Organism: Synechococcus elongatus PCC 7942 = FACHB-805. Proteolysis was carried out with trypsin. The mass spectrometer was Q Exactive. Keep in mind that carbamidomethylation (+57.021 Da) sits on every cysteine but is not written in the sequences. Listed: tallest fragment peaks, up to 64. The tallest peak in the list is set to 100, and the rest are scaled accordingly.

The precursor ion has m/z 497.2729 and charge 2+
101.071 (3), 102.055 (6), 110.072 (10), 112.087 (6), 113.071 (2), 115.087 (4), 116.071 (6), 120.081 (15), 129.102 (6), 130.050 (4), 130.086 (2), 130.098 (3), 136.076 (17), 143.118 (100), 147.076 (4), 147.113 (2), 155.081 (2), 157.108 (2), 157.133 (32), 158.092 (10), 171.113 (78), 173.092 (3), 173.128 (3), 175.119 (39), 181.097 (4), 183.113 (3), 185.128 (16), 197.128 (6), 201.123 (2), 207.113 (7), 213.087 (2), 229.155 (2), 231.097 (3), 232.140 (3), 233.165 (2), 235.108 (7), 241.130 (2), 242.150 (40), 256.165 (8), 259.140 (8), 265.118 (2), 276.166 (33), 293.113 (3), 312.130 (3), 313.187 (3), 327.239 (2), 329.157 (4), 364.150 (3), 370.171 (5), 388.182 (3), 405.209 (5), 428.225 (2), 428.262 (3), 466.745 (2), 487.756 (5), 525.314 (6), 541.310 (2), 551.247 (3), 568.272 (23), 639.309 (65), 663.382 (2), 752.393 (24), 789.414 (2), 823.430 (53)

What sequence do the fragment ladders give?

Converting the precursor at m/z 497.2729 (2+) to neutral mass gives 992.531 Da.

y ions: C-terminus first, starting mass water plus a proton (19.018):
y1 175.119: +156.101 = R
y2 276.166: +101.047 = T
y3 405.209: +129.043 = E
y4 568.272: +163.063 = Y
y5 639.309: +71.037 = A
y6 752.393: +113.084 = L/I
y7 823.430: +71.037 = A
Taking the last y ion from MH+ leaves 170.11 = a mass that would fit A + V, or G + L/I

b series | from N-terminus | start H+ (1.007):
b2 171.113: +170.106 = a mass that would fit A + V, or G + L/I
b3 242.150: +71.037 = A

Partial sequence: <170.106>ALAYETR. L stands for leucine or isoleucine, which have the same mass.

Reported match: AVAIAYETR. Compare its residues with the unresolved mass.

170.106 Da is AV, whose residues add up to 170.106.
Calculated mass 992.529 Da; observed 992.531 Da.

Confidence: 99%
Assignments: imm E = 102.055, imm R-NH3 = 112.087, imm Y = 136.076, a2 = 143.118, y1-H2O = 157.108, internal AI-CO = 157.133, y1-NH3 = 158.092, b2 = 171.113, y1 = 175.119, internal AI = 185.128, internal AY-CO = 207.113, internal ET-H2O = 213.087, internal ET = 231.097, internal AY = 235.108, b3 = 242.150, internal AIA = 256.165, y2-NH3 = 259.140, internal YE-CO = 265.118, y2 = 276.166, internal YE = 293.113, internal AYE = 364.150, y3-NH3 = 388.182, y3 = 405.209, y4-NH3 = 551.247, y4 = 568.272, y5 = 639.309, y6 = 752.393, y7 = 823.430